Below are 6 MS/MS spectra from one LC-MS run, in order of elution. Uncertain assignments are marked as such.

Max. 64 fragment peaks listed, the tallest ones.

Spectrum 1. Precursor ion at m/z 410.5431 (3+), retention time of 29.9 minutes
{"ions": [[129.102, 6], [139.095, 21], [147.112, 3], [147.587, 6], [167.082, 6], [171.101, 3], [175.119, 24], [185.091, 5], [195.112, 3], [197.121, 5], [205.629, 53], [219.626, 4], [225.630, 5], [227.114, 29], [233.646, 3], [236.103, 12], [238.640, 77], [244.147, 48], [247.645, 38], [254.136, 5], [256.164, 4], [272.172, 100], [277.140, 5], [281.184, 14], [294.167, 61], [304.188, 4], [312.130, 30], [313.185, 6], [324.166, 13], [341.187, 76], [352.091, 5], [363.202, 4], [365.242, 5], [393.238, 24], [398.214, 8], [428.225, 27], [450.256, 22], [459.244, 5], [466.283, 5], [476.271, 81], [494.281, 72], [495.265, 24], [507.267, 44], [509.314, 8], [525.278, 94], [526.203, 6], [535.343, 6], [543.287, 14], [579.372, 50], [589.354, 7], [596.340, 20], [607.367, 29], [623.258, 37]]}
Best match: RHVTLPSS[Phospho]PR (confidence 0.95)
Elemental formula: C49H85N18O17P; Precursor error: -0.2 ppm; Share of listed intensity explained: 63%; Protein match: E3 ubiquitin-protein ligase UBR4 (UBR4, Q5T4S7)
Peak identities: y1 at 175.119; y2 at 272.172; y4 at 526.203; y5 at 623.258; y5^2 at 312.130; b2 at 294.167; b2^2 at 147.587; b3 at 393.238; b3^2 at 197.121; b4 at 494.281; b4^2 at 247.645; b5 at 607.367; b5^2 at 304.188; y3-H3PO4^2 at 171.101; y4-H3PO4 at 428.225; y5-H3PO4 at 525.278; b2-NH3 at 277.140; b4-H2O at 476.271; b4-H2O^2 at 238.640; b5-H2O at 589.354; a3 at 365.242; a5 at 579.372; internal PS-H2O at 167.082; internal PS at 185.091; internal PSS[Phospho] at 352.091

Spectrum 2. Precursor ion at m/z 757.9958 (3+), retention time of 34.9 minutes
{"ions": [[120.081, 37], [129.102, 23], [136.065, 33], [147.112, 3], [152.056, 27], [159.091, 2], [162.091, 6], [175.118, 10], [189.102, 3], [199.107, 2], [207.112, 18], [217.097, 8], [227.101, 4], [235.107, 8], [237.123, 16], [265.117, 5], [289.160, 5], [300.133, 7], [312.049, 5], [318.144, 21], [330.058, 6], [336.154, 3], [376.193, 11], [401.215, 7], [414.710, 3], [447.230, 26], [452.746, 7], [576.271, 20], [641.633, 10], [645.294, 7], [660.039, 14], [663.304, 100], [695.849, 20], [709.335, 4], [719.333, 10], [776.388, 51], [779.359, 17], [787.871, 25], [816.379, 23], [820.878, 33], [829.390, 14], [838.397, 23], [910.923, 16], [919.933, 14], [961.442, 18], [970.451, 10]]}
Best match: FSTYTS[Phospho]DKDENKLSEASGGR (confidence 0.90); or FSTYT[Phospho]SDKDENKLSEASGGR (confidence 0.05)
Elemental formula: C91H143N26O40P; Precursor error: -1.6 ppm; Share of listed intensity explained: 60%; Protein match: Zinc finger CCCH domain-containing protein 15 (ZC3H15, Q8WU90)
Peak identities for the leading candidate: y1 at 175.118; y3 at 289.160; y4 at 376.193; y5 at 447.230; y6 at 576.271; y7 at 663.304; y8 at 776.388; y9^2 at 452.746; y13^2 at 695.849; b2 at 235.107; b3 at 336.154; y7-H2O at 645.294; y15-H3PO4^2 at 787.871; y16-H3PO4^2 at 838.397; y17-H3PO4^2 at 919.933; y18-H3PO4^2 at 970.451; b2-H2O at 217.097; b3-H2O at 318.144; a2 at 207.112; internal TY-CO at 237.123; internal TY at 265.117; F immonium at 120.081

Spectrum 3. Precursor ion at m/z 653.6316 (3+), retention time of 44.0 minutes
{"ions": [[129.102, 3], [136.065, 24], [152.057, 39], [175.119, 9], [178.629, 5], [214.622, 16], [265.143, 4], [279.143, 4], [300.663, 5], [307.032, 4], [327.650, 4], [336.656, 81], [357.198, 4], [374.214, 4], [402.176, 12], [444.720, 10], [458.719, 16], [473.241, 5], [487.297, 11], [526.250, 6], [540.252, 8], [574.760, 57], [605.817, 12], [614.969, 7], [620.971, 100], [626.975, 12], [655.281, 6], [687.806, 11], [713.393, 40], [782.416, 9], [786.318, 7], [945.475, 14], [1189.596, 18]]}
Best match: RRDEDMLYS[Phospho]PELAQR (confidence 0.99)
Elemental formula: C78H128N25O30PS; Precursor error: +0.6 ppm; Share of listed intensity explained: 77%; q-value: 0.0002; Protein match: WW domain-binding protein 11 (WBP11, Q9Y2W2)
Peak identities: y1 at 175.119; y3 at 374.214; y4 at 487.297; y6 at 713.393; y6^2 at 357.198; b3^2 at 214.622; b4^2 at 279.143; b5^2 at 336.656; b6^2 at 402.176; b7^2 at 458.719; b8^2 at 540.252; y7-H3PO4 at 782.416; y8-H3PO4 at 945.475; y8-H3PO4^2 at 473.241; y10-H3PO4 at 1189.596; b5-NH3 at 655.281; b5-H2O^2 at 327.650; b6-NH3 at 786.318; b9-H3PO4^2 at 574.760; b11-H3PO4^2 at 687.806; precursor-H3PO4^3 at 620.971

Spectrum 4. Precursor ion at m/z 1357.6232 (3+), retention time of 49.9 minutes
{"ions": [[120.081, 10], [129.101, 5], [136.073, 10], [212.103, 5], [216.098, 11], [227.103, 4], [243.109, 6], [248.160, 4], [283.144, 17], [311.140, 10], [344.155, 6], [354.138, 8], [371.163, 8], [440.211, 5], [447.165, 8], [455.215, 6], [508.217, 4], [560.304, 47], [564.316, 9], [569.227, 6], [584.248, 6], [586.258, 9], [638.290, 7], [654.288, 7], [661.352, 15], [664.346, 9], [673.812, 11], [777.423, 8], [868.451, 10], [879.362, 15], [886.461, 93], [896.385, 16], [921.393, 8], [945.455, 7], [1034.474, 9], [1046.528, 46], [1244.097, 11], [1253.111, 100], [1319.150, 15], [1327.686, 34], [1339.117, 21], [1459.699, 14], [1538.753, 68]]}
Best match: FYSQQNQPNLDTQSGPESLLNSQS[Phospho]PESKPQTPSQTK (confidence 0.35); or FYSQQNQPNLDTQSGPESLLNS[Phospho]QSPESKPQTPSQTK (confidence 0.10); or FYSQQNQPNLDTQSGPES[Phospho]LLNSQSPESKPQTPSQTK (confidence 0.05); or FYSQQNQPNLDTQS[Phospho]GPESLLNSQSPESKPQTPSQTK (confidence 0.05); or none of these (confidence 0.45)
Peak identities for the leading candidate: y2 at 248.160; y5 at 560.304; y6 at 661.352; y8 at 886.461; y12 at 1327.686; y12^2 at 664.346; b2 at 311.140; b5 at 654.288; b7 at 896.385; y1-H2O at 129.101; y8-H2O at 868.451; b4-H2O at 508.217; b7-NH3 at 879.362; a2 at 283.144; internal PN at 212.103; internal SQ at 216.098; internal PE at 227.103; internal QN at 243.109; internal SQQ at 344.155; internal PNLD at 440.211; F immonium at 120.081; Y immonium at 136.073

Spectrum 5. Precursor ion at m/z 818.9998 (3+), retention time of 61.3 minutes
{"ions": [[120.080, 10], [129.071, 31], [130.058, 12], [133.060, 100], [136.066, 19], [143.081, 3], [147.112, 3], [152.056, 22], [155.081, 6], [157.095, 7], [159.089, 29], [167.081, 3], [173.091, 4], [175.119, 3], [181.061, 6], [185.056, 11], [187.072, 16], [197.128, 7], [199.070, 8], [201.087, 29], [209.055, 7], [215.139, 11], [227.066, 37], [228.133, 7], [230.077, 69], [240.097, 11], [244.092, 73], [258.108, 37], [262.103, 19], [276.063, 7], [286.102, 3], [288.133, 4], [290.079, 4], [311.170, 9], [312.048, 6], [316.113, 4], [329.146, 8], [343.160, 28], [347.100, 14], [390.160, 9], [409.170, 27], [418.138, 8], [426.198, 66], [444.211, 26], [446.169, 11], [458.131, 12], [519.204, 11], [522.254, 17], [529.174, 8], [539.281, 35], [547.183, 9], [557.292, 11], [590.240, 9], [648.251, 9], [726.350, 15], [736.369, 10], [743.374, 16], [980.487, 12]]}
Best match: DNLTLWTSDSAGEEC[Carbamidomethyl]DAAEGAEN (confidence 0.90)
Elemental formula: C98H147N27O45S; Precursor error: +0.4 ppm; Share of listed intensity explained: 65%; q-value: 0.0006; Protein match: 14-3-3 protein theta (YWHAQ, P27348)
Peak identities: y1 at 133.060; y2 at 262.103; y4 at 390.160; y5 at 519.204; y6 at 590.240; b2 at 230.077; b3 at 343.160; b4 at 444.211; b5 at 557.292; b6 at 743.374; y2-H2O at 244.092; y3-NH3 at 316.113; b4-H2O at 426.198; b5-H2O at 539.281; b6-NH3 at 726.350; internal AA at 143.081; internal AE-CO at 173.091; internal GE at 187.072; internal LT-H2O at 197.128; internal AE at 201.087; internal LT at 215.139; internal NL at 228.133; internal AGE-H2O at 240.097; internal AGE at 258.108; internal C[Carbamidomethyl]D at 276.063; internal WT at 288.133; internal EC[Carbamidomethyl] at 290.079; internal AAEG at 329.146; internal C[Carbamidomethyl]DA at 347.100; internal C[Carbamidomethyl]DAA at 418.138

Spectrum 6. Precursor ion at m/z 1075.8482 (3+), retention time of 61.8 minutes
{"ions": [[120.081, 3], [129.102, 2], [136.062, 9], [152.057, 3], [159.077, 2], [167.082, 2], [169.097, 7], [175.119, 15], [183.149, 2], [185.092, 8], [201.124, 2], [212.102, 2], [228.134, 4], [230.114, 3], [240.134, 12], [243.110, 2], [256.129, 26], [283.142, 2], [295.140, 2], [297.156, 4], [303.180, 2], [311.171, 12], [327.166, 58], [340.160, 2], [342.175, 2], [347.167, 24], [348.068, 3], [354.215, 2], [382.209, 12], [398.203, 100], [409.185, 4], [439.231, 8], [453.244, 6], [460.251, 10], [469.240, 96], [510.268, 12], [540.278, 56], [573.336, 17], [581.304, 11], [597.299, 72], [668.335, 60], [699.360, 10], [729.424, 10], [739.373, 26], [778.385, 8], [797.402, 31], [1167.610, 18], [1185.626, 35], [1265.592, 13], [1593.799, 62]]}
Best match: [Acetyl]-AAAAAAAGAAGSAAPAAAAGAPGSGGAPSGS[Phospho]QGVLIGDR (confidence 0.80); or [Acetyl]-AAAAAAAGAAGSAAPAAAAGAPGSGGAPS[Phospho]GSQGVLIGDR (confidence 0.10); or none of these (confidence 0.10)
Protein match: Cyclin-L2 (CCNL2, Q96S94)
Peak identities for the leading candidate: y1 at 175.119; y3 at 347.167; y4 at 460.251; y5 at 573.336; y7 at 729.424; y12 at 1265.592; b2 at 185.092; b3 at 256.129; b4 at 327.166; b5 at 398.203; b6 at 469.240; b7 at 540.278; b8 at 597.299; b9 at 668.335; b10 at 739.373; y12-H3PO4 at 1167.610; y18-H3PO4 at 1593.799; y18-H3PO4^2 at 797.402; b2-H2O at 167.082; b11-H2O at 778.385; a3 at 228.134; internal SA at 159.077; internal AP at 169.097; internal SAA-H2O at 212.102; internal SAA at 230.114; internal AAP at 240.134; internal GAPG at 283.142; internal AGAP at 297.156; internal AAPA at 311.171; internal PAAAA at 382.209; internal PAAAAG at 439.231

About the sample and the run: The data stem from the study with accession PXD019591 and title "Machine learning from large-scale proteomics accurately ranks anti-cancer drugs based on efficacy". Sample source (organism): Homo sapiens. Sample conditions: material: cancer cell line. Proteolysis: trypsin. Data acquired on Q Exactive Plus.